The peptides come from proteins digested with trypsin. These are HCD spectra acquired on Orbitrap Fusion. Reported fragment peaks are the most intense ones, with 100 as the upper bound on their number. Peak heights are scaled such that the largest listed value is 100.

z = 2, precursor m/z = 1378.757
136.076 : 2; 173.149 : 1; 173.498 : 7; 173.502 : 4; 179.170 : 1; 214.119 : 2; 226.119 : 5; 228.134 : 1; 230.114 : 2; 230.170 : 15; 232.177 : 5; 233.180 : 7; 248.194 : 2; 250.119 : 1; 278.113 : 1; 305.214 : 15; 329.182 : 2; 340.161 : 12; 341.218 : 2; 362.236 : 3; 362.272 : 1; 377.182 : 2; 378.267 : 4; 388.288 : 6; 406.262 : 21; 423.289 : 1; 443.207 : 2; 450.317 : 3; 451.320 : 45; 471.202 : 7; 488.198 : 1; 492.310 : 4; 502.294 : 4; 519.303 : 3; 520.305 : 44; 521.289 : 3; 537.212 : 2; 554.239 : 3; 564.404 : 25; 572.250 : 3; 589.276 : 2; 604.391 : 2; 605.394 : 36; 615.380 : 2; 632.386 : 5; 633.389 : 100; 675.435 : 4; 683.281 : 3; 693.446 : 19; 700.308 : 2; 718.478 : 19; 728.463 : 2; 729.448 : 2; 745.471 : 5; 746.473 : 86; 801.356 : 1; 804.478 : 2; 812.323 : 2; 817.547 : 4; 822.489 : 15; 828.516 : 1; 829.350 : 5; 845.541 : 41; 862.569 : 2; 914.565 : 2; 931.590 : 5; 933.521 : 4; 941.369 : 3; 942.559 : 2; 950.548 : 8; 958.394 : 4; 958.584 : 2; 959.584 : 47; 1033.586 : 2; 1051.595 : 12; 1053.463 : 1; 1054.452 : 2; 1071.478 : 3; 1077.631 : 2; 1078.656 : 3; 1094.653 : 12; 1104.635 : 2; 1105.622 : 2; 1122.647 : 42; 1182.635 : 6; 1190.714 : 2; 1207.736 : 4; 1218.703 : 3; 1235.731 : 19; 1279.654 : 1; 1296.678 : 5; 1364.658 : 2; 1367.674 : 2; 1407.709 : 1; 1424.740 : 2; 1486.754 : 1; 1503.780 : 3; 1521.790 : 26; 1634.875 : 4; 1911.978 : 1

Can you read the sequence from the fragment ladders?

At charge 2+, a precursor m/z of 1378.757 gives a neutral mass of 2755.499 Da.

y ions, from the C-terminus, starting at water plus a proton (19.018):
y1 451.320: +432.302 = K(+304.21)
y2 564.404: +113.084 = L/I
y3 693.446: +129.042 = E
y4 822.489: +129.043 = E
y5 950.548: +128.059 = Q
y6 1051.595: +101.047 = T
y7 1182.635: +131.040 = M
y8 1296.678: +114.043 = N
y9 1424.740: +128.062 = Q
y10 1521.790: +97.050 = P
y11 1634.875: +113.085 = L/I
y13 1911.978: +277.103 = a gap that could be N + Y
From the final y ion to the full peptide (MH+): 844.53 = unidentified residues

b series, read from the N-terminus, beginning at a proton (1.007):
b1 406.262: +405.255 = T with the terminal +304.21
b2 520.305: +114.043 = N
b3 633.389: +113.084 = L/I
b4 746.473: +113.084 = L/I
b5 845.541: +99.068 = V
b6 959.584: +114.043 = N
b7 1122.647: +163.063 = Y
b8 1235.731: +113.084 = L/I

The peptide (tmtpro)-TNLIVNYLPQNMTQEELK(tmtpro) is the match, with a theoretical mass of 2755.508 Da. The ladders do not distinguish L from I.

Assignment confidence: secure, 99%
Fragment annotation:
136.08,Y immonium
214.12,internal VN
226.12,internal PQ
228.13,internal NL
230.11,internal TQ
250.12,internal NY-CO
278.11,internal NY
305.21,tag ion
340.16,internal PQN
341.22,internal NLI
377.18,internal VNY
378.27,a1
406.26,b1
451.32,y1
471.20,internal PQNM
488.20,internal TQEE
492.31,a2
502.29,b2-H2O
520.31,b2
564.40,y2
572.25,internal PQNMT
605.39,a3
615.38,b3-H2O
633.39,b3
675.44,y3-H2O
693.45,y3
700.31,internal PQNMTQ
718.48,a4
728.46,b4-H2O
729.45,b4-NH3
746.47,b4
804.48,y4-H2O
817.55,a5
822.49,y4
828.52,b5-NH3
845.54,b5
931.59,a6
933.52,y5-NH3
942.56,b6-NH3
950.55,y5
959.58,b6
1033.59,y6-H2O
1051.60,y6
1094.65,a7
1104.64,b7-H2O
1105.62,b7-NH3
1122.65,b7
1182.64,y7
1207.74,a8
1218.70,b8-NH3
1235.73,b8
1279.65,y8-NH3
1296.68,y8
1407.71,y9-NH3
1424.74,y9
1503.78,y10-H2O
1521.79,y10
1634.88,y11
1911.98,y13